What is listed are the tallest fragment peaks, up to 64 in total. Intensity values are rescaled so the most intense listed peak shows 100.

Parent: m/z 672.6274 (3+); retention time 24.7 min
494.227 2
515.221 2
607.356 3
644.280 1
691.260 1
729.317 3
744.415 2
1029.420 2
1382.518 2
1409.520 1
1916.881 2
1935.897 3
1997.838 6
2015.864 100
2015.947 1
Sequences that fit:
#1 RDNEVDGQDY(+79.97)HFVVSR (confidence 0.90)
Mods: phosphorylation on Y10; Precursor mass error: +3.4 ppm; Intensity explained: 89%; Bonds covered: 5 of 15; Protein match: Disks large homolog 3 (DLG3, Q92796); Protein positions: 664-679; Neutral mass: 2014.860 Da; Order not shown by the fragments: R1-E4, V5-D6, G7-D9, F12-R16
Assigned peaks: 494.227: y7++, 515.221: b4, 607.356: y5, 644.280: y10++, 729.317: b6, 744.415: y6, 1029.420: b9, 1409.520: b11, 2015.864: prec

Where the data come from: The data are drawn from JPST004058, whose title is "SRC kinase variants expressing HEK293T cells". Organism of origin: Homo sapiens. Sample conditions: strain: HEK293T; material: cell lysate; extract: TiO2 phosphopeptide enrichment. Digestion enzyme: trypsin.